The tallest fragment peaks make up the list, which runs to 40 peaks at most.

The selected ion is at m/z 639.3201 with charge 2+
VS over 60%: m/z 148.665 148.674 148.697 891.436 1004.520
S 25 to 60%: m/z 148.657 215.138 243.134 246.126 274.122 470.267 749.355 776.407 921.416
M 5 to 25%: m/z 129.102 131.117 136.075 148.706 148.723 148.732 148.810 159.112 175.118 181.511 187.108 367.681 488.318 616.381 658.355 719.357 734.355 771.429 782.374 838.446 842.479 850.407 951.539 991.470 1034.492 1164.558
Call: LC[Carbamidomethyl]LDC[Carbamidomethyl]QTVIR
Conf.: confident, 99%
Formula: C52H92N16O17S2
Calculated mass: 1276.6268 Da
Precursor error: -0.9 ppm
Bond coverage: 7 of 9
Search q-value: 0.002
Source protein: DNA replication licensing factor MCM6 (MCM6, Q14566)
Termini: one end was not made by the enzyme
Order not shown by the fragments: T7-I9
Fragment assignments: 175.118: y1; 246.126: a2; 274.122: b2; 488.318: y4; 616.381: y5; 776.407: y6; 891.436: y7; 1004.520: y8; 1164.558: y9

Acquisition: Sample from Homo sapiens. Sample details: strain: HEK293T; material: cells; genotype: overexpression of FLAG-tagged LARS; extract: anti-FLAG affinity purification, in-gel digest of LARS band. Proteins were digested with trypsin. Measurements were performed with Orbitrap Eclipse as the instrument.